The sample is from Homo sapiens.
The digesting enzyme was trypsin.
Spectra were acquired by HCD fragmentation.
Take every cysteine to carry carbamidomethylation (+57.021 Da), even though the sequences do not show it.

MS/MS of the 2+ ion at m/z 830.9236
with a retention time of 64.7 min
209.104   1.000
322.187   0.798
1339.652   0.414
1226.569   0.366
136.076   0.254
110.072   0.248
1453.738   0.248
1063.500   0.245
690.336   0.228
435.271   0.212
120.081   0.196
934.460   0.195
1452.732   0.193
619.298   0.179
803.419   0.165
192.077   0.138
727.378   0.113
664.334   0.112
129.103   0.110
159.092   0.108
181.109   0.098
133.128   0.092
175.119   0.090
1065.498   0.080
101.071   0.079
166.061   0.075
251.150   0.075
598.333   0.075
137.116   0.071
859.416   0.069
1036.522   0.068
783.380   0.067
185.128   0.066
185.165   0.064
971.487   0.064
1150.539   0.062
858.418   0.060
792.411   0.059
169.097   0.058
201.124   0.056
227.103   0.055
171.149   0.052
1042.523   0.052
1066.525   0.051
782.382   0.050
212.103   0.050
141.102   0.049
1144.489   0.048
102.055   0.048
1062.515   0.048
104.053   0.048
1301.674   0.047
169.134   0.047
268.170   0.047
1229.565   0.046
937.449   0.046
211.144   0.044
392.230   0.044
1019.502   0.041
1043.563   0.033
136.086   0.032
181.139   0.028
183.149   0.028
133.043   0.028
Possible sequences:
1. AHILYEMLAGCVQR (99%)
Modifications: only the fixed ones
Molecular formula: C72H117N21O20S2
Precursor error: +6.1 ppm
Intensity explained: 69%
Bond coverage: 9 of 13
From protein: Transcriptional regulator ATRX (ATRX, P46100)
Taxon: Homo sapiens
Precursor neutral mass: 1659.833 Da
Order not fixed by the main ion series: A1-H2, G10-Q13
Peaks accounted for: b(2) (209.104) | b(3) (322.187) | y(11) (1339.652) | y(10) (1226.569) | imm Y (136.076) | imm H (110.072) | y(12) M+1 (1453.738) | y(9) (1063.500) | y(6) (690.336) | b(4) (435.271) | y(8) (934.460) | y(12) (1452.732) | y(5) (619.298) | y(7) (803.419) | b(6) (727.378) | a(2) (181.109) | y(1) (175.119) | imm Q (101.071) | int(HI) (251.150) | b(5) (598.333) | int(LA) (185.128) | b(7) (858.418) | imm E (102.055) | imm M (104.053) | imm C(cam) (133.043)